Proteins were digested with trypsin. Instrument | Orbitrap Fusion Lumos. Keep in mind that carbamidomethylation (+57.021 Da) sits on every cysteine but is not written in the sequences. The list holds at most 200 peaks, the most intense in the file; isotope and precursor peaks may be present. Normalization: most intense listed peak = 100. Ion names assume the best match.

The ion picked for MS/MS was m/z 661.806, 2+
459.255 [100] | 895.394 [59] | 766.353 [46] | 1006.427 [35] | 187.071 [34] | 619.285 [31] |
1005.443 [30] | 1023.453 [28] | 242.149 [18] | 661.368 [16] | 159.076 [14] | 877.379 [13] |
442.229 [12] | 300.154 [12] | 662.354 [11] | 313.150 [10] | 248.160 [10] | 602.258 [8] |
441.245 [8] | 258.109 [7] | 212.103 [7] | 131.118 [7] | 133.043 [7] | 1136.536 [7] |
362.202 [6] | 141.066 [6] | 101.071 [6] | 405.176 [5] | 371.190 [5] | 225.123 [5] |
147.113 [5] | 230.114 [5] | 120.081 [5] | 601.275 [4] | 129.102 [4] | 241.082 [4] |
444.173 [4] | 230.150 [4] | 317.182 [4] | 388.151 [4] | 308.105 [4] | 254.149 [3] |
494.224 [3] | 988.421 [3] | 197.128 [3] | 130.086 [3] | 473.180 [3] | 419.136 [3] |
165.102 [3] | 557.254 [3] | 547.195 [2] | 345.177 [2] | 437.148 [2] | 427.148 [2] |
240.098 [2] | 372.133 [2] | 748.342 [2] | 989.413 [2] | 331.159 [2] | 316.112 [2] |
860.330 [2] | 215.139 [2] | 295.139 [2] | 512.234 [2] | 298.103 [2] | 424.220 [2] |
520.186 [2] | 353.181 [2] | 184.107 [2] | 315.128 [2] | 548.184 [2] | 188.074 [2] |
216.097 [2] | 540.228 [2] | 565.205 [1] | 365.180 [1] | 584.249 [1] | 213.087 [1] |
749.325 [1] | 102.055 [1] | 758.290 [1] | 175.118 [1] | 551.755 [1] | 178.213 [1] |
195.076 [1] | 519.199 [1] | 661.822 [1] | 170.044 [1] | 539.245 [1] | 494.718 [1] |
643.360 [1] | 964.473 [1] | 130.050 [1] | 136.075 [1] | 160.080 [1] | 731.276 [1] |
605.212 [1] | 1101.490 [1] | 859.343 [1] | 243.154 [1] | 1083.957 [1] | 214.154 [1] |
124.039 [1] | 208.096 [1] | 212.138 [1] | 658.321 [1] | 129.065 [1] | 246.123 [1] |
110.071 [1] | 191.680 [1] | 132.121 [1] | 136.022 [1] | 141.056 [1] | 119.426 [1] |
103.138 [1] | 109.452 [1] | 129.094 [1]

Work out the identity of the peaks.
147.11 (y1) | 248.16 (y2) | 362.20 (y3) | 459.26 (y4) | 619.29 (y5) | 766.35 (y6) | 895.39 (y7) | 1023.45 (y8) | 512.23 (y8²⁺) | 1136.54 (y9) | 187.07 (b2) | 300.15 (b3) | 557.25 (b5) | 129.10 (y1-H2O) | 130.09 (y1-NH3) | 230.15 (y2-H2O) | 345.18 (y3-NH3) | 441.25 (y4-H2O) | 442.23 (y4-NH3) | 601.28 (y5-H2O) | 602.26 (y5-NH3) | 748.34 (y6-H2O) | 749.33 (y6-NH3) | 877.38 (y7-H2O) | 1005.44 (y8-H2O) | 1006.43 (y8-NH3) | 539.25 (b5-H2O) | 540.23 (b5-NH3) | 159.08 (a2) | 184.11 (internal PN-CO) | 212.10 (internal PN) | 214.15 (internal IQ-CO) | 216.10 (internal NT) | 230.11 (internal QE-CO) | 240.10 (internal QE-H2O) | 242.15 (internal IQ) | 258.11 (internal QE) | 295.14 (internal PNT-H2O) | 308.11 (internal FC) | 313.15 (internal PNT) | 353.18 (internal EIQ-H2O) | 371.19 (internal EIQ) | 372.13 (internal CPN) | 405.18 (internal QEF) | 419.14 (internal EFC-H2O) | 437.15 (internal EFC) | 473.18 (internal CPNT) | 519.20 (internal FCPN) | 565.21 (internal QEFC) | 101.07 (imm. Q) | 102.06 (imm. E) | 120.08 (imm. F) | 133.04 (imm. C(cam)) | 160.08 (a2 iso1) | 188.07 (b2 iso1) | 243.15 (internal IQ iso1)

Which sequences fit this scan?
#1 GEIQEFCPNTK (almost certain, 99%)

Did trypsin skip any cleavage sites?
No missed cleavages.

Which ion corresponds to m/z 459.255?
What appears at m/z 459.255 is y4, namely the last 4 residues (PNTK), charge 1+.

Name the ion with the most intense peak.
At m/z 459.255 the ion is y4, which denotes the last 4 residues (PNTK), charge 1+.